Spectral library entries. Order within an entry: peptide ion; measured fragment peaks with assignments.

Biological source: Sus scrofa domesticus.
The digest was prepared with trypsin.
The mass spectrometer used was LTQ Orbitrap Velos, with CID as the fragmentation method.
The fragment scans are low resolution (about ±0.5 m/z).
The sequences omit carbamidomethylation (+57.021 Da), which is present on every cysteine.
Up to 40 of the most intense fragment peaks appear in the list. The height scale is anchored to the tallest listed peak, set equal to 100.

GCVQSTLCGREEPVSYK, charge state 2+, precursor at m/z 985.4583
310.24 [10] "y2"
397.29 [35] "y3"
398.19 [10] "y3 13C"
593.36 [58] "y5"
594.35 [28] "y5 13C"
704.38 [12] "y6-H2O"
819.15 [10]
828.55 [10]
877.54 [22]
940.55 [13]
1064.54 [16] "y9"
1065.53 [19]
1066.53 [13]
1120.31 [13]
1207.62 [8] "y10-NH3"
1224.64 [23] "y10"
1225.60 [32]
1226.70 [11]
1248.71 [11] "b11"
1249.68 [19]
1250.71 [12]
1337.69 [13] "y11"
1338.69 [19]
1339.68 [8]
1350.67 [15]
1351.73 [10]
1377.61 [58] "b12"
1378.68 [100]
1379.72 [40]
1380.78 [9]
1439.83 [13]
1525.80 [8] "y13"
1526.79 [29]
1527.71 [9]
1573.82 [10] "b14"
1574.79 [44]
1575.76 [17]
1654.90 [7]
1661.88 [16]
1662.80 [13]
Posterior probability: 99%

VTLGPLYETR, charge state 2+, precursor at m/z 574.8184
173.21 [11] "a2"
201.19 [23] "b2"
226.35 [10]
268.28 [10]
276.36 [15] "y2"
296.34 [14] "b3-H2O"
308.21 [10]
353.42 [12] "b4-H2O"
371.38 [15] "b4"
389.77 [46] "y6^2"
405.32 [14] "y3"
418.61 [13] "y7^2"
455.76 [13]
474.90 [100] "y8^2"
475.97 [16]
510.55 [11]
513.09 [25]
516.84 [15]
521.16 [25]
525.38 [25] "y9^2"
538.45 [13]
548.12 [10]
586.43 [10]
610.36 [13]
644.68 [14]
652.30 [10]
681.53 [14] "y5"
718.52 [19]
732.63 [10]
736.57 [10]
743.71 [14]
775.37 [11]
778.55 [72] "y6"
779.58 [17] "y6 13C"
835.53 [75] "y7"
836.49 [28] "y7 13C"
845.64 [10] "a8"
948.69 [67] "y8"
949.62 [43] "y8 13C"
1000.62 [13]
Posterior probability: 99%